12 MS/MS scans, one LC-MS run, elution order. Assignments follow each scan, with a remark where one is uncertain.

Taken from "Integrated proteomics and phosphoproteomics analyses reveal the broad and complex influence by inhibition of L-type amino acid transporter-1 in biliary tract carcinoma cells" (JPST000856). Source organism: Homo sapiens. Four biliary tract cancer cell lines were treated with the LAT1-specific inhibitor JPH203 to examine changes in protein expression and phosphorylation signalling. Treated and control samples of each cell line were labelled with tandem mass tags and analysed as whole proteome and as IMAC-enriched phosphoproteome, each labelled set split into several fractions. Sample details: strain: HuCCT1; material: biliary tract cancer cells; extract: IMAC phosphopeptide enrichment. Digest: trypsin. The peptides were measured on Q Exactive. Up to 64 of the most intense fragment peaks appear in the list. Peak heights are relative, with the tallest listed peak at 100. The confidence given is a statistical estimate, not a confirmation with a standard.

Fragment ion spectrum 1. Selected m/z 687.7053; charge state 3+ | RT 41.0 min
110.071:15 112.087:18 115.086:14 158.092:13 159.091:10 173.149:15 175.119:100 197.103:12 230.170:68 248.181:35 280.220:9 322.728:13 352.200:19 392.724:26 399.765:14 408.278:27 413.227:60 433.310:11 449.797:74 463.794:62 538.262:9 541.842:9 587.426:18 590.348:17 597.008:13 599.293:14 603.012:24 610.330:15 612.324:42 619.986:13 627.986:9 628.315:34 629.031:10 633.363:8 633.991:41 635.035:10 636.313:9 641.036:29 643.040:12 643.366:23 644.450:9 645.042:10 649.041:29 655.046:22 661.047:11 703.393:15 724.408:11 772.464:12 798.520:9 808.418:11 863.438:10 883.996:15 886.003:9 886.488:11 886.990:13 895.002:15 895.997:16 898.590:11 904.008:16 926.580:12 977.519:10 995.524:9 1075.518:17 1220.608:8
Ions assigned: y1 +R at 175.119, y6(2+) at 392.724, b1 +(+229.16)-K(+229.16) at 587.426, b2 +G at 644.450, b2(2+) at 322.728, b4 +PG at 798.520, b4(2+) at 399.765, b5 +Q at 926.580, b5(2+) at 463.794, b12(2+) at 886.488, y1-NH3 at 158.092, b8-H3PO4(2+) at 590.348, b13-H3PO4(2+) at 895.002, a5 at 898.590, p-H3PO4(3+) at 655.046, internal PQRLD at 610.330, Imm-R-NH3 at 112.087, tag ion at 230.170, b12(2+) 13C at 886.990
Interpretation: (+229.16)-K(+229.16)GPGQPSS(+79.97)PQRLDR (high, 85%); (+229.16)-K(+229.16)GPGQPS(+79.97)SPQRLDR (very low, 15%)
The peaks do not settle the modification site.

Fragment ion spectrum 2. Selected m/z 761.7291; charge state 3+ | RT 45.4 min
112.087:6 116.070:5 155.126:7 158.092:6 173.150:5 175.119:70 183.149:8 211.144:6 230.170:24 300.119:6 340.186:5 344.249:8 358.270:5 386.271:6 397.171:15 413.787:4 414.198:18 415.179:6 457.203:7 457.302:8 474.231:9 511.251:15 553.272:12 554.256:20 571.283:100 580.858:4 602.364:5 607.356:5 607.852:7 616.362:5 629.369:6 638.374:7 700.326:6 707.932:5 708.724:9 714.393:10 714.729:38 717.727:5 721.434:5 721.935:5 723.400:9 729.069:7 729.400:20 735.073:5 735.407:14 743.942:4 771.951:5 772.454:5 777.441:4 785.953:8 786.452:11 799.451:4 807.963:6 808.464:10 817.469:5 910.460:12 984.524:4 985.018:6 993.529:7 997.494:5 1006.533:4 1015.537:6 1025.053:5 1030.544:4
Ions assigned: y1 +R at 175.119, y4 +PSD at 474.231, y5 +P at 571.283, y6 +E at 700.326, y8 +PL at 910.460, y9 +S at 997.494, b1 +(+229.16)-R at 386.271, y1-NH3 at 158.092, y4-NH3 at 457.203, y5-H2O at 553.272, y5-NH3 at 554.256, b3-H3PO4(2+) at 413.787, b4-H3PO4(2+) at 457.302, b8-H3PO4(2+) at 638.374, b11-H3PO4(2+) at 807.963, p-H3PO4(3+) at 729.069, internal PL-CO at 183.149, internal PL at 211.144, internal PSD at 300.119, internal PLE at 340.186, internal PPSD at 397.171, Imm-R-NH3 at 112.087, tag ion at 230.170, b11-H3PO4(2+) 13C at 808.464
Interpretation: (+229.16)-RK(+229.16)T(+79.97)SSSTSPLEPPSDR (high, 85%); (+229.16)-RK(+229.16)TS(+79.97)SSTSPLEPPSDR (very low, 10%)
The peaks do not settle the modification site.

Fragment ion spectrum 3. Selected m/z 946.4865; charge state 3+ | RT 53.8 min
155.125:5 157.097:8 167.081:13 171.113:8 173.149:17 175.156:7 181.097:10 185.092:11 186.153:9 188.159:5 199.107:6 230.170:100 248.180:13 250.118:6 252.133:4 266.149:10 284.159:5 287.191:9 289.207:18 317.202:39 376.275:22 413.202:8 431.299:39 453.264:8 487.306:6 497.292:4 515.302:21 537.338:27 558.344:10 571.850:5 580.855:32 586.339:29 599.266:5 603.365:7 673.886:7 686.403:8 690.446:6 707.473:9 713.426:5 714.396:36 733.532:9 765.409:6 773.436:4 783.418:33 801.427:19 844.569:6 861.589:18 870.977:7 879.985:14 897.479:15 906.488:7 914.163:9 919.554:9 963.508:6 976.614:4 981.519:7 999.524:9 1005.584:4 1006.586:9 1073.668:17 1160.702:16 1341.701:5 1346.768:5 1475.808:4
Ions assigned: y1 +K(+229.16) at 376.275, y2 +K(+229.16) at 733.532, y3 +Q at 861.589, y3(2+) at 431.299, y4 +D at 976.614, y5 +P at 1073.668, y5(2+) at 537.338, y6 +S at 1160.702, y6(2+) at 580.855, y8 +AD at 1346.768, y8(2+) at 673.886, y9 +E at 1475.808, y12(2+) +PSV at 879.985, b1 +(+229.16)-S at 317.202, b3 +PT at 515.302, b4 +A at 586.339, b5 +Q at 714.396, b6 +S at 801.427, y3-NH3 at 844.569, y6-H2O(2+) at 571.850, y12-H2O(2+) at 870.977, b3-H2O at 497.292, b6-H2O at 783.418, b8-H3PO4 at 981.519, a1 at 289.207, a3 at 487.306, a4 at 558.344, a5 at 686.403, a6 at 773.436, internal SP-CO at 157.097, internal SP-H2O at 167.081, internal PT-CO at 171.113, internal PT-H2O at 181.097, internal SP at 185.092, internal PT at 199.107, internal PSV-H2O at 266.149, internal PSV at 284.159, internal PSVE at 413.202, internal PSVEAD at 599.266, tag ion at 230.170
Interpretation: (+229.16)-SPTAQSPT(+79.97)PSVEADSPDQK(+229.16)K(+229.16) (moderate, 65%); (+229.16)-SPTAQSPTPS(+79.97)VEADSPDQK(+229.16)K(+229.16) (very low, 30%)
The peaks do not settle the modification site.

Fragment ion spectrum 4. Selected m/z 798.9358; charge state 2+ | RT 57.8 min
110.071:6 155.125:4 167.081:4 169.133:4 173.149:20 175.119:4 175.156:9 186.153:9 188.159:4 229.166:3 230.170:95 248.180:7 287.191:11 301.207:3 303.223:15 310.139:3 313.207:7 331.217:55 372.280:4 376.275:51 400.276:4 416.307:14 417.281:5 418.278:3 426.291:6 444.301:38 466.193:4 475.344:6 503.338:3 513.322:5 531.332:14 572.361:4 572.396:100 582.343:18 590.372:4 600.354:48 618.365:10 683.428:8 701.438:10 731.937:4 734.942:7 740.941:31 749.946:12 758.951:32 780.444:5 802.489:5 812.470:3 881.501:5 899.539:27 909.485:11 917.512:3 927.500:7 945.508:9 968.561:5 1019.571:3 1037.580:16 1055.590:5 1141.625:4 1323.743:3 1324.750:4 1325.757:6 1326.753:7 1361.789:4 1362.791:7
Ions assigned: y1 +K(+229.16) at 376.275, y2 +V at 475.344, y3 +P at 572.396, y4 +E at 701.438, y5 +T at 802.489, y6 +P at 899.539, b1 +(+229.16)-T at 331.217, b2 +L at 444.301, b3 +S at 531.332, y4-H2O at 683.428, y7-H3PO4 at 968.561, y8-H3PO4 at 1055.590, b2-H2O at 426.291, b3-H2O at 513.322, b4-H3PO4 at 600.354, b7-H3PO4 at 927.500, a1 at 303.223, a2 at 416.307, a3 at 503.338, p-H3PO4(2+) at 749.946, tag ion at 230.170
Interpretation: (+229.16)-TLSS(+79.97)PTEPVK(+229.16) (very high, 99%)

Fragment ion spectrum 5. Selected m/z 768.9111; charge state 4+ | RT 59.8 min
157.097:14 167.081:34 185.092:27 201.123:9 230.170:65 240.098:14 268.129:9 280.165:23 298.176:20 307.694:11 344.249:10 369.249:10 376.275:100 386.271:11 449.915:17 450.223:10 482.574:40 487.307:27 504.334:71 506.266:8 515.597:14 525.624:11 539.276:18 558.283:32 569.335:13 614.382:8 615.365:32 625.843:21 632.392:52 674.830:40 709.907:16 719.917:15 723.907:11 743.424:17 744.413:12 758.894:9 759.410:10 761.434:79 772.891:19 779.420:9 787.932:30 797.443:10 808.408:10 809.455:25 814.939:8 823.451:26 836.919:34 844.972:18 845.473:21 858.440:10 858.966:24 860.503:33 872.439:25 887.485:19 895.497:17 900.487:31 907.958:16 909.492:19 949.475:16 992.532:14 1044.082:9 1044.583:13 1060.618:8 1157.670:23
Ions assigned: y1 +K(+229.16) at 376.275, y2 +Q at 504.334, y3 +Q at 632.392, y4 +E at 761.434, y5 +V at 860.503, y7 +SL at 1060.618, y8 +P at 1157.670, y22(3+) at 858.440, b1 +(+229.16)-R at 386.271, b9(2+) at 674.830, b9(3+) at 450.223, b10(3+) +P at 482.574, b11(2+) +V at 772.891, b11(3+) at 515.597, b12(2+) +A at 808.408, b12(3+) at 539.276, b13(2+) +G at 836.919, b13(3+) at 558.283, b14(2+) +A at 872.439, b15(2+) +A at 907.958, y3-H2O at 614.382, y3-NH3 at 615.365, y4-H2O at 743.424, b3-H3PO4 at 569.335, b5-H3PO4 at 797.443, b9-H3PO4(2+) at 625.843, b11-H3PO4(2+) at 723.907, b13-H3PO4(2+) at 787.932, b14-H3PO4(2+) at 823.451, b15-H3PO4(2+) at 858.966, b16-H3PO4(2+) at 909.492, b16-H2O(2+) at 949.475, p-H3PO4(4+) at 744.413, internal PS-CO at 157.097, internal PS-H2O at 167.081, internal PS at 185.092, internal SL at 201.123, internal PSL-H2O at 280.165, internal PSL at 298.176, tag ion at 230.170
Interpretation: (+229.16)-RNS(+79.97)VERPAEPVAGAATPSLVEQQK(+229.16) (very high, 99%)

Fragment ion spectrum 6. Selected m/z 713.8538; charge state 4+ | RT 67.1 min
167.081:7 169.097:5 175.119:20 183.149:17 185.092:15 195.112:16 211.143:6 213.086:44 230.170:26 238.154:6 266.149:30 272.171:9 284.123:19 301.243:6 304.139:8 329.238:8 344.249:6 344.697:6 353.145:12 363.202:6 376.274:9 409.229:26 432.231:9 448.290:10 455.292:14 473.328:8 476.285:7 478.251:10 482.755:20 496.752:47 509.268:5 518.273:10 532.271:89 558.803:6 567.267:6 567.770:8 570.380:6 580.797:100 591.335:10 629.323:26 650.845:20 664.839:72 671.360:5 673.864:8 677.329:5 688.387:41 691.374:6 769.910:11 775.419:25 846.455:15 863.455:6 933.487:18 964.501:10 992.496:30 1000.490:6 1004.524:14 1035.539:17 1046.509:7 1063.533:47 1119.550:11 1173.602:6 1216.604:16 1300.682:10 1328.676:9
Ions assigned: y1 +R at 175.119, y3 +PH at 409.229, b5 at 863.455, b5(2+) at 432.231, b6 +E at 992.496, b6(2+) at 496.752, b7 +A at 1063.533, b7(2+) at 532.271, b8(2+) +P at 580.797, b9(2+) +P at 629.323, b10 +A at 1328.676, b10(2+) at 664.839, b12(2+) +PL at 769.910, y4-H3PO4 at 478.251, y5-H3PO4 at 591.335, y6-H3PO4 at 688.387, y6-H3PO4(2+) at 344.697, y7-H3PO4 at 775.419, y8-H3PO4 at 846.455, y9-H3PO4 at 933.487, y10-H3PO4 at 1004.524, y11-H3PO4 at 1119.550, y12-H3PO4 at 1216.604, b7-NH3 at 1046.509, b21-H3PO4(2+) at 1173.602, a6 at 964.501, a7 at 1035.539, a10 at 1300.682, internal SP-H2O at 167.081, internal AP at 169.097, internal PL-CO at 183.149, internal SP at 185.092, internal PP at 195.112, internal PL at 211.143, internal PD at 213.086, internal APP at 266.149, internal PDA at 284.123, internal PPAP at 363.202, internal PPAPL at 476.285, tag ion at 230.170
Interpretation: (+229.16)-RDFTNEAPPAPLPDASASPLS(+79.97)PHR (very high, 99%)

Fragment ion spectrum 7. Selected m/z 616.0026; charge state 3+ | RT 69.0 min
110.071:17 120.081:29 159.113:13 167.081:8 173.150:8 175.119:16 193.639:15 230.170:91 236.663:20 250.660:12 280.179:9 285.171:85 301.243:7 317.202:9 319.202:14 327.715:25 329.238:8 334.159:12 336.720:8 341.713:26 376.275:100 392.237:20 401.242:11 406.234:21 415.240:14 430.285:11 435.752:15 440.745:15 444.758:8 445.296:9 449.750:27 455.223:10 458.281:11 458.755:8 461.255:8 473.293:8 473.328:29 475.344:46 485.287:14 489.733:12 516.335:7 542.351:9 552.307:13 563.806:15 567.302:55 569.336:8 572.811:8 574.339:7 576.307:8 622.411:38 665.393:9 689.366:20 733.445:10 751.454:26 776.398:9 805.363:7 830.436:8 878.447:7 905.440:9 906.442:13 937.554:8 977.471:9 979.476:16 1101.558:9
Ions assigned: y1 +K(+229.16) at 376.275, y2 +V at 475.344, y3 +F at 622.411, y4 +E at 751.454, y6 +SV at 937.554, b1(2+) +(+229.16)-R at 193.639, b2(2+) +N at 250.660, b3(2+) +S(+79.97) at 334.159, b5(2+) +LE at 455.223, y4-H2O at 733.445, b3-H3PO4 at 569.336, b3-H3PO4(2+) at 285.171, b4-H3PO4(2+) at 341.713, b5-H3PO4(2+) at 406.234, b6-H3PO4(2+) at 449.750, b6-H2O(2+) at 489.733, b8-H3PO4(2+) at 563.806, Imm-F at 120.081, tag ion at 230.170
Interpretation: (+229.16)-RNS(+79.97)LESVEFVK(+229.16) (very high, 99%)

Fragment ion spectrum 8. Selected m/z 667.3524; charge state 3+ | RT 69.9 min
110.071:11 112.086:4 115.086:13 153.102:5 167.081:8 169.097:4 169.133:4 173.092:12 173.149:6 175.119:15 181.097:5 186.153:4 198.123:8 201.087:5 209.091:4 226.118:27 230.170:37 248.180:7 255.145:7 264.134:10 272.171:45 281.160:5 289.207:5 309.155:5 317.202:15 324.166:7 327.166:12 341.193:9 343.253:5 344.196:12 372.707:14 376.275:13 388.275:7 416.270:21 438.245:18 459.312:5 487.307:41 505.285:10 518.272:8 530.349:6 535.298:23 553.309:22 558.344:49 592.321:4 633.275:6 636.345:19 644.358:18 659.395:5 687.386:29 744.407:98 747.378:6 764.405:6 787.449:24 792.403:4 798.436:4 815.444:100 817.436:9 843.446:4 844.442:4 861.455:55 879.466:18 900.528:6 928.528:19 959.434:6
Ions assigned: y1 +R at 175.119, y2 +P at 272.171, y5 +PPS(+79.97) at 633.275, y8 +PQT at 959.434, b1 +(+229.16)-S at 317.202, b2 +V at 416.270, b3 +A at 487.307, b4 +A at 558.344, b5 +E at 687.386, b6 +G at 744.407, b7 +A at 815.444, b8 +L at 928.528, y2-NH3 at 255.145, y3-H3PO4 at 341.193, y4-H3PO4 at 438.245, y5-H3PO4 at 535.298, y6-H3PO4 at 636.345, y7-H3PO4 at 764.405, y8-H3PO4 at 861.455, a1 at 289.207, a2 at 388.275, a3 at 459.312, a4 at 530.349, a5 at 659.395, a7 at 787.449, a8 at 900.528, internal AE-CO at 173.092, internal PQ-CO at 198.123, internal AE at 201.087, internal PQ at 226.118, internal PQT-H2O at 309.155, internal PQT at 327.166, Imm-R-NH3 at 112.086, tag ion at 230.170
Interpretation: (+229.16)-SVAAEGALLPQTPPS(+79.97)PR (very high, 99%)

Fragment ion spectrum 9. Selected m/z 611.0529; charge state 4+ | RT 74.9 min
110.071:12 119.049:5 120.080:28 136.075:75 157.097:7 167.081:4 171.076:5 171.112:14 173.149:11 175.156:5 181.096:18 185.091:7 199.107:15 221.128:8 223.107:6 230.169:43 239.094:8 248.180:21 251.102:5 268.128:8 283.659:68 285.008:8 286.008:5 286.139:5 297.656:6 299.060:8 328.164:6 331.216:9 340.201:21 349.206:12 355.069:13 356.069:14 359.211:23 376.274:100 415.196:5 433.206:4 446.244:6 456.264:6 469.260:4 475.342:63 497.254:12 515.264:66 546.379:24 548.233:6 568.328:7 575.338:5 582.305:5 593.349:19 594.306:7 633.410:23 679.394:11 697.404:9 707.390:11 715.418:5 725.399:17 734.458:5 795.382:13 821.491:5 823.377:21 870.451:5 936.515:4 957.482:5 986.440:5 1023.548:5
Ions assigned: y1 +K(+229.16) at 376.274, y2 +V at 475.342, y3 +A at 546.379, y4 +S at 633.410, y5 +T at 734.458, y6 +S at 821.491, y7 +D at 936.515, y8 +S at 1023.548, b1 +(+229.16)-E at 359.211, b2 +S at 446.244, b5 +S(+79.97)PL at 823.377, b6 +Y at 986.440, b3-H3PO4 at 515.264, b5-H3PO4 at 725.399, a1 at 331.216, a5 at 795.382, internal SP-CO at 157.097, internal SP-H2O at 167.081, internal AV at 171.112, internal PT-H2O at 181.096, internal SP at 185.091, internal PT at 199.107, internal YS-CO at 223.107, internal YS at 251.102, internal SPT-H2O at 268.128, internal SPT at 286.139, internal SPTF at 433.206, internal PTFSD at 548.233, Imm-F at 120.080, Imm-Y at 136.075, tag ion at 230.169
Interpretation: (+229.16)-ESS(+79.97)PLYSPTFSDSTSAVK(+229.16) (high, 95%)

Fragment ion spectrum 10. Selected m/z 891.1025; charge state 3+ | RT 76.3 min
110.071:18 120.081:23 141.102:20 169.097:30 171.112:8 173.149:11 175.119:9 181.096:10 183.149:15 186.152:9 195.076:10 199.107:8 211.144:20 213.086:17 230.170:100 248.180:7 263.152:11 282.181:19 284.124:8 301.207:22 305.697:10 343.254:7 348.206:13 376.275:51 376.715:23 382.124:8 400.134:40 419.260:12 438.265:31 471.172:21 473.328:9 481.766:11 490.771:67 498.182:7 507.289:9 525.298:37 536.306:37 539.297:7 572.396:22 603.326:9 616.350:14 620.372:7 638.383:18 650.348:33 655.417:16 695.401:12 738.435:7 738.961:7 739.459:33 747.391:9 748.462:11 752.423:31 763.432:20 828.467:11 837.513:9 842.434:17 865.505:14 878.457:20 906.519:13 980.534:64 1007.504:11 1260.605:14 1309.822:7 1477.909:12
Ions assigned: y1 +K(+229.16) at 376.275, y2 +C(+57.02) at 536.306, y3 +N at 650.348, y4 +L at 763.432, y5 +D at 878.457, y6 +E at 1007.504, b1 +(+229.16)-A at 301.207, b2 +H at 438.265, b3 +S at 525.298, b3(2+) at 263.152, b4 +L at 638.383, b5 +G at 695.401, b5(2+) at 348.206, b6 +G at 752.423, b6(2+) at 376.715, b7 +L at 865.505, b8 +D at 980.534, b8(2+) at 490.771, b9(2+) +P at 539.297, b3-H2O at 507.289, b4-H2O at 620.372, b8-H2O(2+) at 481.766, a7 at 837.513, internal PA-CO at 141.102, internal PA at 169.097, internal LG at 171.112, internal DP at 213.086, internal DPA at 284.124, Imm-H at 110.071, Imm-F at 120.081, tag ion at 230.170
Interpretation: (+229.16)-AHSLGGLDPAFTS(+79.97)TEDLNC(+57.02)K(+229.16) (low, 40%); (+229.16)-AHSLGGLDPAFT(+79.97)STEDLNC(+57.02)K(+229.16) (very low, 30%); (+229.16)-AHSLGGLDPAFTST(+79.97)EDLNC(+57.02)K(+229.16) (very low, 25%)
The peaks do not settle the modification site.

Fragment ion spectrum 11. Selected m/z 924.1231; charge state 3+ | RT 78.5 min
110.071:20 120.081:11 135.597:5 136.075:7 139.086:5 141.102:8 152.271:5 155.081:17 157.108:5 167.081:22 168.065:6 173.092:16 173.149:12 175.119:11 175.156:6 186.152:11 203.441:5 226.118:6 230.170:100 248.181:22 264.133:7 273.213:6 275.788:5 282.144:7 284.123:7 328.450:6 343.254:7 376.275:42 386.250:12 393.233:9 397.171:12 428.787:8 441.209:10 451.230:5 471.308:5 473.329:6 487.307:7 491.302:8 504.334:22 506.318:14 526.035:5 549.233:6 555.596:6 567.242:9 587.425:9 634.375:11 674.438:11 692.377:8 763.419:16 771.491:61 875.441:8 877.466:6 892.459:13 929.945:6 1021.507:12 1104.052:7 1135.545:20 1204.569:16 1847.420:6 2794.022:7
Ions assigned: y1 +K(+229.16) at 376.275, y2 +Q at 504.334, y4 +GI at 674.438, y5 +P at 771.491, y5(2+) at 386.250, y14(2+) at 875.441, b1 +(+229.16)-Y at 393.233, b2 +L at 506.318, b3 +Q at 634.375, b4 +E at 763.419, b5 +E at 892.459, b6 +E at 1021.507, b7 +N at 1135.545, y2-NH3 at 487.307, b8-H3PO4 at 1204.569, internal PPS-H2O at 264.133, internal PPS at 282.144, internal PPSD at 397.171, Imm-Y at 136.075, tag ion at 230.170
Interpretation: (+229.16)-YLQEEENS(+79.97)PPSDSTIPGIQK(+229.16) (moderate, 70%); (+229.16)-YLQEEENSPPSDS(+79.97)TIPGIQK(+229.16) (very low, 10%); (+229.16)-YLQEEENSPPS(+79.97)DSTIPGIQK(+229.16) (very low, 10%); (+229.16)-YLQEEENSPPSDST(+79.97)IPGIQK(+229.16) (very low, 5%)
The peaks do not settle the modification site.

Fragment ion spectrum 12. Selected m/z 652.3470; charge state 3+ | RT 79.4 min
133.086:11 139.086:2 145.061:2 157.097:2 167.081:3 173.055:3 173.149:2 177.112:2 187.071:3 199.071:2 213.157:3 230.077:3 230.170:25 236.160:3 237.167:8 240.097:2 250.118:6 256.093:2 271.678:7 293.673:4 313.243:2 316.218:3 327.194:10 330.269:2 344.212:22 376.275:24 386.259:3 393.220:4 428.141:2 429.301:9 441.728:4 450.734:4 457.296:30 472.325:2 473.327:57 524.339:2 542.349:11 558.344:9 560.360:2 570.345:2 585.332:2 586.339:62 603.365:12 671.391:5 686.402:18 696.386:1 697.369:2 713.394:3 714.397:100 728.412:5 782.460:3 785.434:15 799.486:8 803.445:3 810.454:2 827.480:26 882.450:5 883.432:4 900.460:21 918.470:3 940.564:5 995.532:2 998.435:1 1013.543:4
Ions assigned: y1 +K(+229.16) at 376.275, b1 +(+229.16)-N at 344.212, b2 +L at 457.296, b3 +T at 558.344, b5 +LQ at 799.486, b5-NH3 at 782.460, a1 at 316.218, a2 at 429.301, tag ion at 230.170
Interpretation: (+229.16)-NLTLQLEQES(+79.97)NK(+229.16) (high, 90%)